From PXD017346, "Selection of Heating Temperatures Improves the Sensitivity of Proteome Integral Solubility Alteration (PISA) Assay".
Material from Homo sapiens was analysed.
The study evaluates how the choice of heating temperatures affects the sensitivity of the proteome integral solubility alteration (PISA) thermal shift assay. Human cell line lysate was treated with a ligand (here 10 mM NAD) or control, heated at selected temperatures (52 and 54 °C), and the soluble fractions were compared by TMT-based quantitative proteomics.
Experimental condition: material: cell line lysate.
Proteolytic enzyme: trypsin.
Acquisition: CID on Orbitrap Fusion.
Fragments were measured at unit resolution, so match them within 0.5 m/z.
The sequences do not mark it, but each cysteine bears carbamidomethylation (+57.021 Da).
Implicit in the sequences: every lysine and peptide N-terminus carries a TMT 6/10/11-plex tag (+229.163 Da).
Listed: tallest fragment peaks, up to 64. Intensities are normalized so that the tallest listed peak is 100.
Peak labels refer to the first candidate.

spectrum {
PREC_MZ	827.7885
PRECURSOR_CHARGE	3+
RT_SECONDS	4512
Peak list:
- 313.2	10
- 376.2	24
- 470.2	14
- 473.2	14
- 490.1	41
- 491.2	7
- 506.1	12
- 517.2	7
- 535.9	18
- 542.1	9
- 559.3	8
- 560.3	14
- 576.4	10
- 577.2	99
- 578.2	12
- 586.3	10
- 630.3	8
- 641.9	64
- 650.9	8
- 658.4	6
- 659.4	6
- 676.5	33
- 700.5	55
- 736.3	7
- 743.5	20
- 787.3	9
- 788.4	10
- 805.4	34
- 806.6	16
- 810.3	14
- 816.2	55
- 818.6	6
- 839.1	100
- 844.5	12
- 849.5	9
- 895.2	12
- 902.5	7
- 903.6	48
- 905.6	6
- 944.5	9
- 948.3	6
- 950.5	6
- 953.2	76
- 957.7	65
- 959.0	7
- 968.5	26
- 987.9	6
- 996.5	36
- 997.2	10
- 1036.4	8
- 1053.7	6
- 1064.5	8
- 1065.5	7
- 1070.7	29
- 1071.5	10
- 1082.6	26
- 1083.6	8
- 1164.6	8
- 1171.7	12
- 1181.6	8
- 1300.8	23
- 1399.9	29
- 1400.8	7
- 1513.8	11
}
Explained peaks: y1+ (376.2), y2-NH3+ (473.2), y2+ (490.1), y2+ M+1 (491.2), b3+ (517.2), b8++ (535.9), y7++ (542.1), y3-H2O+ (559.3), y3-NH3+ (560.3), y3+ (577.2), y3+ M+1 (578.2), b9++ (586.3), b4+ (630.3), b10-H2O++ (641.9), b10++ (650.9), y4-H2O+ (658.4), y4-NH3+ (659.4), y4+ (676.5), b11++ (700.5), b5+ (743.5), y5-NH3+ (788.4), y5+ (805.4), y5+ M+1 (806.6), b13++ (839.1), b6+ (844.5), b14++ (903.6), y6-H2O+ (950.5), b15++ (953.2), b7+ (957.7), y6+ (968.5), b16++ (996.5), b17++ (1053.7), y7-H2O+ (1064.5), b8+ (1070.7), b8+ M+1 (1071.5), y7+ (1082.6), y7+ M+1 (1083.6), y8-NH3+ (1164.6), b9+ (1171.7), y8+ (1181.6), b10+ (1300.8), b11+ (1399.9), b11+ M+1 (1400.8), b12+ (1513.8)
Suggested sequence: GDDILTILTEVNYEVSNK
Assignment confidence: 0.99
Monoisotopic mass: 2480.3416 Da | Error: +0.8 ppm | Share of listed intensity explained: 83% | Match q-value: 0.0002 | Source protein: Caspase-8 (CASP8, Q14790) | Organism: Homo sapiens | Neutral mass: 2480.344 Da